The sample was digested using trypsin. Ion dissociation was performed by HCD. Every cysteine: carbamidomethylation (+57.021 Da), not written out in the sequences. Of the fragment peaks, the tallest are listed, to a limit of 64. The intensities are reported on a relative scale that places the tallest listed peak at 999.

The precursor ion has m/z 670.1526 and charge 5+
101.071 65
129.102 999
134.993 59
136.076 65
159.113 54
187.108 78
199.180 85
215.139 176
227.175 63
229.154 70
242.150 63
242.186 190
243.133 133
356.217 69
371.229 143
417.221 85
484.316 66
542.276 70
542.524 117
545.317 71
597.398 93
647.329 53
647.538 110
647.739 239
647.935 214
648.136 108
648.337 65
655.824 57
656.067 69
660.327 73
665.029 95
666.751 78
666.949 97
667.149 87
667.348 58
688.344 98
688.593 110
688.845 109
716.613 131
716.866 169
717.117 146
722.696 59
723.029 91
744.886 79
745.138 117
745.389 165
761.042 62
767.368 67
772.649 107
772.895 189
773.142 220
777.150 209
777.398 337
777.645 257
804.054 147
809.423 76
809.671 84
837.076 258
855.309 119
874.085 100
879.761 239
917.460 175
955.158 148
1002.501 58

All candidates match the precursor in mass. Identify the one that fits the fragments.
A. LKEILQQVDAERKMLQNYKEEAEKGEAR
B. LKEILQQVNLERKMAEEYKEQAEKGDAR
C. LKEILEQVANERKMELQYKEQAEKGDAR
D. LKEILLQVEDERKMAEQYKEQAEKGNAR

LKEILLQVEDERKMAEQYKEQAEKGNAR, choice D.

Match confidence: very high, 99%
Peak annotations:
- 837.076: y21^3+
- 647.739: y27^5+ isotope
- 879.761: y22^3+
- 647.935: y27^5+ 2nd isotope
- 242.186: b2
- 917.460: y23^3+
- 745.389: y7
- 955.158: y24^3+
- 804.054: y20^3+
- 371.229: b3
- 647.538: y27^5+
- 648.136: y27^5+ 3rd isotope
- 666.949: precursor-17^5+ isotope
- 597.398: b5
- 723.029: y18^3+ isotope
- 667.149: precursor-17^5+ 2nd isotope
- 417.221: y4
- 666.751: precursor-17^5+
- 545.317: y5
- 356.217: int. EIL
- 767.368: y13-17^2+
- 484.316: b4
- 136.076: imm Y
- 101.071: imm Q
- 761.042: y19^3+
- 722.696: y18^3+
- 1002.501: y9
- 667.348: precursor-17^5+ 3rd isotope
- 647.329: y11^2+